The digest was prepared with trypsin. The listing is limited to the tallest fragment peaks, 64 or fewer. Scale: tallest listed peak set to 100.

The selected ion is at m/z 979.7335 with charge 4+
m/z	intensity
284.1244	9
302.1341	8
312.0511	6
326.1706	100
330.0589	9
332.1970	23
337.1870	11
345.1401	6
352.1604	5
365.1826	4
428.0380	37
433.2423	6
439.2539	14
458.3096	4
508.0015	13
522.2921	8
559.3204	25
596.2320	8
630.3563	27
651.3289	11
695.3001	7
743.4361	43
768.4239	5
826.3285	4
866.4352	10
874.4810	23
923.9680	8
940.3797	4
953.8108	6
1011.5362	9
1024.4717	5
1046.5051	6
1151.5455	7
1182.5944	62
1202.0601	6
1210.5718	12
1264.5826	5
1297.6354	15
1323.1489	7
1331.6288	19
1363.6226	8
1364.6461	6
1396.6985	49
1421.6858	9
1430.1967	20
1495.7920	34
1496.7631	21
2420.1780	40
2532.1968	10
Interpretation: FLAETDQGPVPVEITEVEDDHVVVDGNHMLAGQNLK
Chance of being right: 90%
Could also be: none close
PTMs: none; Mass error: +1.3 ppm; Explained intensity: 74%; Bond coverage: 14 of 35; Observed mass: 3914.905 Da
Identified fragments:
int(AET-H2O) 284.1244
int(AET) 302.1341
int(PVE) 326.1706
b3 332.1970
int(TDQ) 345.1401
int(DHV) 352.1604
int(PVEI) 439.2539
int(PVPVE) 522.2921
y5 559.3204
y6 630.3563
y7 743.4361
y16++ 866.4352
y8 874.4810
y17++ 923.9680
y9 1011.5362
y21-NH3++ 1151.5455
y11 1182.5944
b22-H2O++ 1202.0601
y22++ 1210.5718
y12 1297.6354
y24-NH3++ 1323.1489
y24++ 1331.6288
y13 1396.6985
y14 1495.7920
b14 1496.7631
y22 2420.1780